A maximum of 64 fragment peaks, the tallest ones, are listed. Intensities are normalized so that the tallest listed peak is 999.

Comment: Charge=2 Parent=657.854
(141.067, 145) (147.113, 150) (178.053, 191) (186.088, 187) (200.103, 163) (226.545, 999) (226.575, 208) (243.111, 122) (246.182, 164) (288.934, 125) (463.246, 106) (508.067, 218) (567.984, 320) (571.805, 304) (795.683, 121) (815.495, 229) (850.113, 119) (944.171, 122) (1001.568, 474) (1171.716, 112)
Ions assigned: 147.113 y1 +K, 246.182 y2 +V, 815.495 y7, 1001.568 y9 +GE, 186.088 b3 +GGA
ID: GGAQGETLNQIVK (confidence 0.90)
Modifications: none | Monoisotopic mass: 1313.6939 Da | Matched intensity: 26% | Cleavages seen: 5 of 12 | Precursor neutral mass: 1313.693 Da | Cleavage: one end was not made by the enzyme | Order not shown by the fragments: G1-A3, G5-E6, T7-I11

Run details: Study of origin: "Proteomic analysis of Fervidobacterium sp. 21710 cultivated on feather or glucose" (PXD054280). Recorded for this sample: organism: Fervidobacterium sp; strain: DSM 21710; genome: CP126500. Digestion of the proteins employed trypsin. Acquisition instrument: Orbitrap Exploris 480.